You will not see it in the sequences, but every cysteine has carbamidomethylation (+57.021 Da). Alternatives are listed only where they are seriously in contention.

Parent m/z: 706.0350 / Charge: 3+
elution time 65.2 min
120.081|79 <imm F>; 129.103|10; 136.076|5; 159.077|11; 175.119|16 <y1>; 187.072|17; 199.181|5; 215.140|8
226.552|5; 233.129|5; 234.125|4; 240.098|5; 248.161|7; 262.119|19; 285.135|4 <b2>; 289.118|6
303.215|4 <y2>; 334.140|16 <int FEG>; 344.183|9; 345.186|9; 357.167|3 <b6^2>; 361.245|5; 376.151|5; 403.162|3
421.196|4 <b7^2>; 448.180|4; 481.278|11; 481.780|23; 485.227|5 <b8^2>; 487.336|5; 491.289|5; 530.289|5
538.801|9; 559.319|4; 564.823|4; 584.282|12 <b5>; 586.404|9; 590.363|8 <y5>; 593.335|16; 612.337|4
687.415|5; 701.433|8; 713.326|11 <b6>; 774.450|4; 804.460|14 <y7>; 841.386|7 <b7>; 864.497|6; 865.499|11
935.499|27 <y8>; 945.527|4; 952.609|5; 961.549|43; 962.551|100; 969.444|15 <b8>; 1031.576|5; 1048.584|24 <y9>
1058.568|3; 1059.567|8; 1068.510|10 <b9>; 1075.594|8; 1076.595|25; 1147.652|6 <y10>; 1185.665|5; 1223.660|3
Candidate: HFEGIEQQVIMVDSISKR
Assignment confidence: firm, 99%
Chemical formula: C92H150N26O29S
Calculated mass: 2115.0783 Da
Matched intensity: 36%
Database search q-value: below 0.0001
Protein: Aminotransferase (Ferpe_1560, H9UDN4)
Protein's organism: Fervidobacterium pennivorans
Measured neutral mass: 2115.083 Da
Termini: one end was not made by the enzyme
Order taken from the database: H1-F2, E3-I5, V12-D13, S14-S16

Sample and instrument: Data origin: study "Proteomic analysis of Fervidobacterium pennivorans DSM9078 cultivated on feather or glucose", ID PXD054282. Species of origin: Fervidobacterium pennivorans DSM 9078. The sample: strain: DSM 9078; genome: CP003260. Protease: trypsin. Mass spectrometer: Orbitrap Exploris 480.